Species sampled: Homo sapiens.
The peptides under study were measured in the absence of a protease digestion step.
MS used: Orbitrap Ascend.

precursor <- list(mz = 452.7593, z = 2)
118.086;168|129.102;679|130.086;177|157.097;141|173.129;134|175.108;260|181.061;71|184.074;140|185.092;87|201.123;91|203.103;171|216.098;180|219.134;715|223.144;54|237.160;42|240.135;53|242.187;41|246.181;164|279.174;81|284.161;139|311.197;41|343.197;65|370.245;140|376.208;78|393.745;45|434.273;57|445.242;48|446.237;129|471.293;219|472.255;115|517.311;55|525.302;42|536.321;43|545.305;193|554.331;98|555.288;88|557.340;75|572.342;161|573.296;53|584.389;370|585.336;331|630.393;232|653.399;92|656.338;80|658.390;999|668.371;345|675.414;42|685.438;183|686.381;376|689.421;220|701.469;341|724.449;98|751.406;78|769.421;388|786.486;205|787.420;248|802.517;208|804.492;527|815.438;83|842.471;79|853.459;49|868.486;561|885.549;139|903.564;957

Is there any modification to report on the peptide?
No modification to report.

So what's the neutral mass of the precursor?
903.504 Da, calculated as (m/z − 1.00728) × 2.

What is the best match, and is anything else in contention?
1. SQKGALTTV (0.99)

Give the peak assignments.
118.086 -> y1+, 201.123 -> y2-H2O+, 216.098 -> b2+, 219.134 -> y2+, 343.197 -> int GALT, 370.245 -> int KGAL, 472.255 -> b5+, 557.340 -> a6+, 585.336 -> b6+, 658.390 -> a7+, 668.371 -> b7-H2O+, 686.381 -> b7+, 689.421 -> y7+, 769.421 -> b8-H2O+